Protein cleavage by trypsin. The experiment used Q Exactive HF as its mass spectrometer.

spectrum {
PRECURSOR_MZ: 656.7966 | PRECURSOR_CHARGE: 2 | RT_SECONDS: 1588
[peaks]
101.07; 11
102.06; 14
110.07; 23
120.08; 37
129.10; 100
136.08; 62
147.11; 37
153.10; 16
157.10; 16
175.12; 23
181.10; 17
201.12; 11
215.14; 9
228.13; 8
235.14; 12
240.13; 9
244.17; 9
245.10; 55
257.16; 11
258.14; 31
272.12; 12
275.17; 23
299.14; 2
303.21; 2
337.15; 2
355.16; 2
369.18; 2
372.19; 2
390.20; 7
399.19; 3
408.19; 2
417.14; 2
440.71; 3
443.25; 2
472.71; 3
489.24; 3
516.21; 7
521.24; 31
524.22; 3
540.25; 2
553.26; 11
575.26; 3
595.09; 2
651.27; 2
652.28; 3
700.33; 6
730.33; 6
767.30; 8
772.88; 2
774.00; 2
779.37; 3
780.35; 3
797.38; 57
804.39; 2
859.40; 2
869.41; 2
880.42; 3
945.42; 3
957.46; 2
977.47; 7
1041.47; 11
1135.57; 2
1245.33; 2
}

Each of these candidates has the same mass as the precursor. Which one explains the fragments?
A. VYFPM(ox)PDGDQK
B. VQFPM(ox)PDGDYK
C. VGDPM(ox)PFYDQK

The answer is C, VGDPM(ox)PFYDQK. Ion matches (b and y): 3 for A, 2 for B and 14 for C.

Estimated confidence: 99%
Peak labels: Imm-Q (101.07) | Imm-F (120.08) | a2 (129.10) | Imm-Y (136.08) | y1 (147.11) | b2 (157.10) | internal PM(ox) (245.10) | y2-18 (257.16) | y2-17 (258.14) | b3 (272.12) | y2 (275.17) | b4 (369.18) | y3-18 (372.19) | y3 (390.20) | y6(2+) (399.19) | internal PFY (408.19) | internal GDPM(ox) (417.14) | y7-64(2+) (440.71) | y7(2+) (472.71) | y8-64(2+) (489.24) | b5 (516.21) | y8(2+) (521.24) | y4 (553.26) | internal PM(ox)PFY (652.28) | y5 (700.33) | internal PM(ox)PFYD (767.30) | y6-18 (779.37) | y6-17 (780.35) | y6 (797.38) | y7-64 (880.42) | y8-64 (977.47) | y8 (1041.47)